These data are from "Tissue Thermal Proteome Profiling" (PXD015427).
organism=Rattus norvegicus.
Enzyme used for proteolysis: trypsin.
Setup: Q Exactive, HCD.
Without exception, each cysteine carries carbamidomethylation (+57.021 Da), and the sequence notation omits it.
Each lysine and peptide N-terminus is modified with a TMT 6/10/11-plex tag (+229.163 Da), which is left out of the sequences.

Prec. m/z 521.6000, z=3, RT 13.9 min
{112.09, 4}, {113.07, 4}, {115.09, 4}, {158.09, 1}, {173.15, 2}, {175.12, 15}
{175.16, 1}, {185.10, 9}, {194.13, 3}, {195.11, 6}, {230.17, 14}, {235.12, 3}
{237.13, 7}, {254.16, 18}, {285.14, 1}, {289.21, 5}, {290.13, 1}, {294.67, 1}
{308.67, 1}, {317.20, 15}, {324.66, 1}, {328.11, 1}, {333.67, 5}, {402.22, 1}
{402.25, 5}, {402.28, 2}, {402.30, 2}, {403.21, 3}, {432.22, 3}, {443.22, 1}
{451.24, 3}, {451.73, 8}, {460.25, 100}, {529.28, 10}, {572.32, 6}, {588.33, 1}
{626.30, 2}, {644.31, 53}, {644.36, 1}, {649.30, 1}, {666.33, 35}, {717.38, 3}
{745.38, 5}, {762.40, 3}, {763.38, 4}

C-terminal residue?
Residue: arginine (R).

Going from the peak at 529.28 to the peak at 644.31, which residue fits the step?
Observed difference: 115.03. Matching residue: aspartate (D). Residue mass: 115.03.

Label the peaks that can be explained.
112.09: imm(R-NH3)
158.09: y1-NH3+
175.12: y1+
230.17: whole tag
235.12: PH internal
254.16: PR internal
285.14: y5++
289.21: a1+
317.20: b1+
324.66: y6-H2O++
328.11: PDD internal
333.67: y6++
403.21: y7-NH3++
432.22: y4+
451.24: y8-H2O++
451.73: y8-NH3++
460.25: y8++
529.28: b3+
626.30: b4-H2O+
644.31: b4+
649.30: y6-NH3+
666.33: y6+

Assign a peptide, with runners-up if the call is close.
SPDDPRPHGAER
Probability correct: 0.99
Alternatives: none in contention